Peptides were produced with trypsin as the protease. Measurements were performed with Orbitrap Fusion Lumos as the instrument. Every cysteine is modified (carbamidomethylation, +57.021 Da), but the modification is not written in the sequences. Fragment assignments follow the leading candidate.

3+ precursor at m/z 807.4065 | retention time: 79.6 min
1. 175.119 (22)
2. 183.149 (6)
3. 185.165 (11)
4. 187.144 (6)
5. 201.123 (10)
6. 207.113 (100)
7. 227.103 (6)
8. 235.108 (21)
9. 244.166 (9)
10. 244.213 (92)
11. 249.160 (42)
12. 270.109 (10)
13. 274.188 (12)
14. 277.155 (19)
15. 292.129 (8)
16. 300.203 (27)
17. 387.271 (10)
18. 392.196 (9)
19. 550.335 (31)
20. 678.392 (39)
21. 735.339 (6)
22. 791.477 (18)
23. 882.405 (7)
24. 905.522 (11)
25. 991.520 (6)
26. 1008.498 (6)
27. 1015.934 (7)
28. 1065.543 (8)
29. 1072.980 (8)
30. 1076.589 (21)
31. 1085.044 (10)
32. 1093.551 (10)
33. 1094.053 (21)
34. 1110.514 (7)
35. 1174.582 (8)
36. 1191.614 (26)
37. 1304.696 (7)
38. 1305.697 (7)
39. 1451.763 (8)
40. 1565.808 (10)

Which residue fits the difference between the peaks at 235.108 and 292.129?
The step is 57.021; glycine (G) has residue mass 57.021 and matches it.

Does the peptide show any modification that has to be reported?
No modifications to list.

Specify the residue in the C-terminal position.
Arginine (R)

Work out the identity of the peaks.
a2 207.11, internal YI-CO 249.16, y5 678.39, y4 550.34, y10 1191.61, y1 175.12, b2 235.11, y19++ isotope 1094.05, y9 1076.59, internal YI 277.16, y6 791.48, y2 274.19, y7 905.52, y13 1565.81, internal GPD 270.11, y19++ 1093.55, y19-NH3++ 1085.04, y3 387.27, y12 1451.76, y10-NH3 1174.58, b3 292.13, y11 isotope 1305.70, y11 1304.70

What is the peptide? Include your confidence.
SFGPDITHNFLDGNNLQYIVR
Confidence: high

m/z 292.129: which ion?
The peak at m/z 292.129 is the ion b3, which here means the first 3 residues (SFG), charge 1+.

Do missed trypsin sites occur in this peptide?
No site was missed.